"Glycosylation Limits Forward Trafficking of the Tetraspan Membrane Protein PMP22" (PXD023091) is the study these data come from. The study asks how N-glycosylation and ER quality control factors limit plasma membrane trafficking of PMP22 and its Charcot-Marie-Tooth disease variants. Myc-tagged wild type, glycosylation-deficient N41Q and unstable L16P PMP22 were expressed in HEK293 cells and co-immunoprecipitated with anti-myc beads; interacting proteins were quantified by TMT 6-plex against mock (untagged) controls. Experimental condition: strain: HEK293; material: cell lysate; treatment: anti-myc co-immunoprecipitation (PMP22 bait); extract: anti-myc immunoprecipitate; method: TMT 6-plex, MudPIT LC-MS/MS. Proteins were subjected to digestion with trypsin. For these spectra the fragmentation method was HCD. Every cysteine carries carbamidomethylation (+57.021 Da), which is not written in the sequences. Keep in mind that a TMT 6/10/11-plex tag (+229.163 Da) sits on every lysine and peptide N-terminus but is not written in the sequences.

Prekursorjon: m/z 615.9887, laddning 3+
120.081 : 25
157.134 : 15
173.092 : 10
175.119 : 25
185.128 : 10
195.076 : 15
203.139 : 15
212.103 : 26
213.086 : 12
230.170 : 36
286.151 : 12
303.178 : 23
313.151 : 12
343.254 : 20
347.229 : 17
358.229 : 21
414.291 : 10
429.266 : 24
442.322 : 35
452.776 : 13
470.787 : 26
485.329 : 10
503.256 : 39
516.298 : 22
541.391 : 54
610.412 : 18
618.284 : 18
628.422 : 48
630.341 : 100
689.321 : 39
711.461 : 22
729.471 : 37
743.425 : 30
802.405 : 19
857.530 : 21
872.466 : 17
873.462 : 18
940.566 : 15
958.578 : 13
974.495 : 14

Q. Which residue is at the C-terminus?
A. Residue: arginine (R).

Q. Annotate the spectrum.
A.
* 157.134 = AI-CO internal
* 173.092 = TA internal
* 175.119 = y_1
* 185.128 = AI internal
* 230.170 = whole tag
* 286.151 = y_2-NH3
* 303.178 = y_2
* 358.229 = b_1
* 429.266 = b_2
* 503.256 = y_4
* 516.298 = b_3
* 618.284 = y_5
* 630.341 = b_4
* 689.321 = y_6
* 743.425 = b_5
* 802.405 = y_7
* 872.466 = b_6
* 873.462 = b_6 isotope
* 974.495 = y_9

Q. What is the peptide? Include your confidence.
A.
* QASNLETAIADAEQR [confident]

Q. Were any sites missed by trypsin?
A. Missed cleavages: none.

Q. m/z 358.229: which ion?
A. The signal at m/z 358.229 corresponds to b_1, namely the first residue (Q), charge 1+.

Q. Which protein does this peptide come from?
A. Keratin, type II cytoskeletal 71 (KRT71, Q3SY84), residues 368 to 382.